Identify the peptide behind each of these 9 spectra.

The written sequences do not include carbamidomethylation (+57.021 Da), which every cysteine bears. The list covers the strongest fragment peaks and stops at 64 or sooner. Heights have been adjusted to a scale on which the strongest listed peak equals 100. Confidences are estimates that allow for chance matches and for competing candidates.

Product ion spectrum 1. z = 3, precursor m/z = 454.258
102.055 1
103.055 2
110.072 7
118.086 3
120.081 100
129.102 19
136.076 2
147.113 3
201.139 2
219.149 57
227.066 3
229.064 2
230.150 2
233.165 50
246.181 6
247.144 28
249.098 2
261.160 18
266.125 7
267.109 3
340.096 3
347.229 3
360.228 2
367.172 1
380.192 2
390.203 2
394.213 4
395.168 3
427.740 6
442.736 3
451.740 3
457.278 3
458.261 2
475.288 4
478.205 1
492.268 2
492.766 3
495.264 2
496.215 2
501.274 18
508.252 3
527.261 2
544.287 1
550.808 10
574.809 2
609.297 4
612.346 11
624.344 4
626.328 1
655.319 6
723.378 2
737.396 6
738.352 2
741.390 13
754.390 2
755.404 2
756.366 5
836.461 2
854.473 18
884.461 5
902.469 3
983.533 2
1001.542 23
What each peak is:
102.06  immonium E
110.07  immonium H
118.09  y1
120.08  immonium F
219.15  internal FV-CO
230.15  internal TK
233.17  a2
246.18  y2
247.14  internal FV
249.10  internal EH-H2O
261.16  b2
266.13  internal HQ
267.11  internal EH
347.23  y3
360.23  b3
367.17  internal HQT
380.19  internal LEH
390.20  internal FLE
394.21  internal FVF
395.17  internal EHQ
427.74  y7++
457.28  y4-H2O
458.26  y4-NH3
475.29  y4
492.27  y8-H2O++
492.77  y8-NH3++
495.26  internal HQTK
496.22  internal EHQT
501.27  y8++
508.25  internal LEHQ
527.26  internal FLEH
550.81  y9++
612.35  y5
624.34  y10++
723.38  y6-H2O
741.39  y6
836.46  y7-H2O
854.47  y7
983.53  y8-H2O
1001.54  y8
Plausible peptides: {"IFVFLEHQTKV": "99%"}
Calculated monoisotopic mass: 1359.7551 Da; Matched intensity: 84%; Cleavages seen: 10 of 10; Source protein: Desmocollin-2 (DSC2, Q02487); Residues: 109-119

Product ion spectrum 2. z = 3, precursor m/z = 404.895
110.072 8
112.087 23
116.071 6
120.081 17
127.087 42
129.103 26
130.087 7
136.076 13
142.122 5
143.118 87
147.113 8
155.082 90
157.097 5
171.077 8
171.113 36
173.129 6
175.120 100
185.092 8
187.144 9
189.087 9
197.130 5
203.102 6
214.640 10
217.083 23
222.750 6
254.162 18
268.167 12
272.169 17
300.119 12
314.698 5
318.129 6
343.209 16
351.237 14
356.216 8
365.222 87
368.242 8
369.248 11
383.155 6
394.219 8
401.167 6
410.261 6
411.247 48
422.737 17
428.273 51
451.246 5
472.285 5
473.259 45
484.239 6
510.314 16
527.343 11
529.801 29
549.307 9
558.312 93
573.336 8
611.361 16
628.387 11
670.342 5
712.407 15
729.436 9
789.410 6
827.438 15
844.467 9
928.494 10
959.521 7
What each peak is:
112.09  immonium R-NH3
127.09  a2
143.12  internal GL-CO
155.08  b2
171.11  internal GL
175.12  y1
185.09  internal TT-H2O
189.09  internal TD-CO
197.13  internal VP
203.10  internal TT
214.64  y3++
217.08  internal TD
254.16  internal PR
268.17  b3
300.12  internal TDT-H2O
314.70  y5++
318.13  internal TDT
356.22  y6-H2O++
365.22  y6++
410.26  y3-H2O
411.25  y3-NH3
422.74  y7++
428.27  y3
473.26  y8++
484.24  b5
510.31  y4-NH3
527.34  y4
529.80  y9++
549.31  y10-H2O++
558.31  y10++
611.36  y5-NH3
628.39  y5
712.41  y6-NH3
729.44  y6
827.44  y7-NH3
844.47  y7
928.49  y8-NH3
Plausible peptides: {"PGLTDTTVPRR": "99%"}
Calculated monoisotopic mass: 1211.6622 Da; Matched intensity: 80%; Cleavages seen: 9 of 10; Source protein: Small ribosomal subunit protein eS6 (RPS6, P62753); Residues: 122-132

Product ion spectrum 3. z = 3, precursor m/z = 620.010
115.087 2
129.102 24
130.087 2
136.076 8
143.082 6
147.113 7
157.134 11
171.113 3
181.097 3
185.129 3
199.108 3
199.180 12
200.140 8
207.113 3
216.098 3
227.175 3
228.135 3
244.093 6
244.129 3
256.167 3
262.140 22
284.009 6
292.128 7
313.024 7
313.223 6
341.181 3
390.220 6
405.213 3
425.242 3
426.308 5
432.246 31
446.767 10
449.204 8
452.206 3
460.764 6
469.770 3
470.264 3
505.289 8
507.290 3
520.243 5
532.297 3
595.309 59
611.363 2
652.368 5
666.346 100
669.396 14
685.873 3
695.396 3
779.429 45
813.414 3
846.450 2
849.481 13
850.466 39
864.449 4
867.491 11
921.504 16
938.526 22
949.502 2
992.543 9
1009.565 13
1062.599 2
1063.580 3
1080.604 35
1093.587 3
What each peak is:
115.09  internal AA-CO
129.10  y1-H2O
130.09  y1-NH3
136.08  immonium Y
143.08  internal AA
147.11  y1
157.13  internal AI-CO
171.11  internal GL
181.10  internal PT-H2O
185.13  internal AI
199.11  internal PT
199.18  internal II-CO
200.14  internal IN-CO
216.10  internal NE-CO
227.18  internal II
228.14  internal IN
244.09  internal NE
244.13  y2-H2O
256.17  internal AAI
262.14  y2
292.13  internal AYG
341.18  internal PTAA
390.22  y7++
405.21  internal IAYG
432.25  y4
449.20  internal YGLD
470.26  internal IINE
595.31  y5
666.35  y6
779.43  y7
850.47  y8
921.50  y9
992.54  y10
1093.59  y11
Plausible peptides: {"[Acetyl]-RIINEPTAAAIAYGLDK": "99%"}
Calculated monoisotopic mass: 1856.9996 Da; Matched intensity: 69%; Cleavages seen: 10 of 16

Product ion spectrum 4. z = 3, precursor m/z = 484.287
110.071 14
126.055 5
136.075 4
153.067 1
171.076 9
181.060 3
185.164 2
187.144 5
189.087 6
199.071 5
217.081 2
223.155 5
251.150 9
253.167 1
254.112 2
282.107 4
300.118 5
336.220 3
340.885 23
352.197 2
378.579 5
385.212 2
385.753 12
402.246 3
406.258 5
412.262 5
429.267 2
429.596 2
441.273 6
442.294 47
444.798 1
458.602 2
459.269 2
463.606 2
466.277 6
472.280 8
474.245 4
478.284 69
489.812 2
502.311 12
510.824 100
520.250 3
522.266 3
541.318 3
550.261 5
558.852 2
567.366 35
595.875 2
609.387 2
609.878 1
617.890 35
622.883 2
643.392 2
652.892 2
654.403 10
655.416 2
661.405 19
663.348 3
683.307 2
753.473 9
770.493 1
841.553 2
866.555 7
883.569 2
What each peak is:
110.07  immonium H
189.09  a2
199.07  b2-H2O
217.08  b2
223.16  internal LH-CO
251.15  internal LH
300.12  b3-H2O
336.22  y6++
352.20  internal TLH
378.58  y10+++
385.75  y7++
402.25  y4
412.26  y11+++
441.27  y12+++
442.29  y8++
478.28  prec-H2O+++
502.31  y9-NH3++
510.82  y9++
541.32  y5-NH3
550.26  b5-H2O
558.85  y10-NH3++
567.37  y10++
617.89  y11++
652.89  y12-NH3++
654.40  y6-NH3
661.41  y12++
663.35  b6-H2O
753.47  y7-NH3
770.49  y7
866.56  y8-NH3
Plausible peptides: {"ESTLHLVLRLRGG": "99%"}
Calculated monoisotopic mass: 1449.8416 Da; Matched intensity: 79%; Cleavages seen: 8 of 12

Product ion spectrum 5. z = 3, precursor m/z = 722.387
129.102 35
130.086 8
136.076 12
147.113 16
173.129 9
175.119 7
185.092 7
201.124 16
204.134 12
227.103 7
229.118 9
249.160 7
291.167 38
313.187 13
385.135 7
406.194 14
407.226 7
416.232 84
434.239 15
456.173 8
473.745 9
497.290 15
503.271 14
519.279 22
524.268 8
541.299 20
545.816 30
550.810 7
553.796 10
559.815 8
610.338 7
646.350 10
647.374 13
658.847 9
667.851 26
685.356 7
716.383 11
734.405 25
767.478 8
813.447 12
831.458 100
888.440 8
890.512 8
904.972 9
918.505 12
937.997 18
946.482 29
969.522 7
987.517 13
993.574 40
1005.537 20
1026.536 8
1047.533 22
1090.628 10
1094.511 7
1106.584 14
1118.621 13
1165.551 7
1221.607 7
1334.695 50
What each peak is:
129.10  y1-H2O
130.09  y1-NH3
136.08  immonium Y
147.11  y1
185.09  internal PS
201.12  a2
204.13  y2
229.12  b2
291.17  y3
313.19  internal PSK
406.19  y4
407.23  y8-H2O++
416.23  y8++
473.75  y9++
503.27  b8++
519.28  y5
524.27  y10++
541.30  internal PSKLD
550.81  b9-H2O++
559.82  b9++
610.34  b10++
646.35  y17+++
647.37  y6
658.85  b11-H2O++
667.85  b11++
716.38  b12++
734.41  y7
813.45  y8-H2O
831.46  y8
890.51  a7
904.97  y16++
918.51  b7
938.00  b16++
946.48  y9
1005.54  b8
1026.54  y18++
1047.53  y10
1090.63  a9
1118.62  b9
1334.70  b11
Plausible peptides: {"LDKIRYESLTDPSKLDSGK": "99%"}
Calculated monoisotopic mass: 2164.1376 Da; Matched intensity: 77%; Cleavages seen: 15 of 18

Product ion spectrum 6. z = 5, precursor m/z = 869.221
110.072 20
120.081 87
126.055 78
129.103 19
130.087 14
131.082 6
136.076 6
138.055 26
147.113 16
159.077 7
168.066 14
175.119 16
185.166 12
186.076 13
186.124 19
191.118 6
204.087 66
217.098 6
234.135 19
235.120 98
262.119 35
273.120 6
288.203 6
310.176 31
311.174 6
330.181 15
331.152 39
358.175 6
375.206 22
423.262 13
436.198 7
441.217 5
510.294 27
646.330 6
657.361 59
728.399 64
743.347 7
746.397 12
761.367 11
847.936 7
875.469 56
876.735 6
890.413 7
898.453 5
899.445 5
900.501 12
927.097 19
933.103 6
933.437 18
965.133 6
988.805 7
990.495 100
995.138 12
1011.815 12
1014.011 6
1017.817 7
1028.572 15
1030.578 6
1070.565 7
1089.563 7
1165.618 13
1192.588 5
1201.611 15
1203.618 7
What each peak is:
110.07  immonium H
120.08  immonium F
129.10  y1-H2O
130.09  y1-NH3
131.08  internal GT-CO
136.08  immonium Y
147.11  y1
159.08  internal GT
235.12  b2
273.12  internal SAN
310.18  y2
331.15  b3-H2O
423.26  y3
436.20  b4
510.29  y4
646.33  b6
657.36  y5
728.40  y6
743.35  b7-H2O
761.37  b7
875.47  y7
890.41  b8
933.10  b25+++
933.44  b25+++ isotope
990.50  y8
1089.56  y9
1203.62  y10
Plausible peptides: {"HPNSPLDEENLTQENQDRGTHVDLGLASANVDFAFSLYK": "90%"}
Calculated monoisotopic mass: 4341.0574 Da; Matched intensity: 57%; Cleavages seen: 16 of 38; Source protein: Alpha-1-antichymotrypsin (SERPINA3, P01011); Residues: 24-62

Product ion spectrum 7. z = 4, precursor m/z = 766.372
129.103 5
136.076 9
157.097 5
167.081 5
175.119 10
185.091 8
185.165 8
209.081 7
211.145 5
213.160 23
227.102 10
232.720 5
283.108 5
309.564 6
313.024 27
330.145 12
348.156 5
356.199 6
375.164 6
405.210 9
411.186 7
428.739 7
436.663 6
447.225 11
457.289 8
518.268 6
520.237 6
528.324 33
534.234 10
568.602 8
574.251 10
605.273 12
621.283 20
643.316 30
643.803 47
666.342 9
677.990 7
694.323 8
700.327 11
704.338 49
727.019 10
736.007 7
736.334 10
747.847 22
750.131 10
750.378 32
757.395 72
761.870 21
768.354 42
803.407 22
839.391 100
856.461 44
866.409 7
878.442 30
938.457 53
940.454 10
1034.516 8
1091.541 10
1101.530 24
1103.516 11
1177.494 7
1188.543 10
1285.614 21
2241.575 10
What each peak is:
136.08  immonium Y
175.12  y1
330.15  internal PSY-H2O
348.16  internal PSY
405.21  y3
411.19  y7-H2O++
447.23  internal PSYV
520.24  y4
621.28  y5
643.32  y11++
761.87  prec-H2O++++
768.35  y6
839.39  y7
938.46  y8
1101.53  y9
1188.54  y10
1285.61  y11
Plausible peptides: {"[Carbamyl]-HGKVEIIANDQGNRTTPSYVAFTDTER": "90%"}
Calculated monoisotopic mass: 3061.4853 Da; Matched intensity: 36%; Cleavages seen: 10 of 26

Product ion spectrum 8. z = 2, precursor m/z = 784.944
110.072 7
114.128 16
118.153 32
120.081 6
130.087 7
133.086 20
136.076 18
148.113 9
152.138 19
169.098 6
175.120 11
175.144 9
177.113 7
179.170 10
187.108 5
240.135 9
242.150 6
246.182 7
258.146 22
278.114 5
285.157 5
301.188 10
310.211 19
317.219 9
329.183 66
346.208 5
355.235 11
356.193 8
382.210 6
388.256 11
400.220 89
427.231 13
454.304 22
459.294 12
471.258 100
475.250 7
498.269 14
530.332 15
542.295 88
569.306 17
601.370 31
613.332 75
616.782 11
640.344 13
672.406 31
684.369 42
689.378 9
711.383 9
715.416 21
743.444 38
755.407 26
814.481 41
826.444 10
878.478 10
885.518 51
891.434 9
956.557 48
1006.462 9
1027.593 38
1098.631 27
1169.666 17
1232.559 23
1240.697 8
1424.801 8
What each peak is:
175.12  y1
689.38  b15-NH3++
885.52  y10
956.56  y11
1027.59  y12
Plausible peptides: {"[Carbamyl]-RRSVAAAAAAAAARGR": "90%"}
Calculated monoisotopic mass: 1567.8768 Da; Matched intensity: 12%; Cleavages seen: 4 of 15

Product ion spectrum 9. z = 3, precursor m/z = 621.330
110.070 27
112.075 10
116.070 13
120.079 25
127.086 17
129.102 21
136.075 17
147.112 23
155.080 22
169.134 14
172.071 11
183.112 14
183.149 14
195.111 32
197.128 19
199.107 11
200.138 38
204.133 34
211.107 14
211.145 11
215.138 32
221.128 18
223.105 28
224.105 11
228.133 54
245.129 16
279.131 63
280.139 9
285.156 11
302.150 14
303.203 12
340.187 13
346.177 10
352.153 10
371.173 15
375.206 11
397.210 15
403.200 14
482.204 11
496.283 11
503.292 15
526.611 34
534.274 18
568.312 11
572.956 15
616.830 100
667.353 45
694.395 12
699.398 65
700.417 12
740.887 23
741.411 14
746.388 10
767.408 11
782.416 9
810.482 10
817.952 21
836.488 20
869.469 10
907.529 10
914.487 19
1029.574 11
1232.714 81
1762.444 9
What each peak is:
110.07  immonium H
120.08  immonium F
129.10  y1-H2O
147.11  y1
200.14  a2
204.13  y2
211.11  b2-NH3
228.13  b2
285.16  b3
302.15  internal GPF
303.20  y3
526.61  y15+++
616.83  y12++
667.35  y13++
699.40  y7
740.89  y14++
Plausible peptides: {"INGPFTPDLAHPVAEVGK": "99%"}
Calculated monoisotopic mass: 1860.9734 Da; Matched intensity: 40%; Cleavages seen: 9 of 17; Source protein: Aconitate hydratase, mitochondrial (ACO2, Q99798); Residues: 349-366

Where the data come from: The sample was obtained from Homo sapiens. Fragmented using HCD.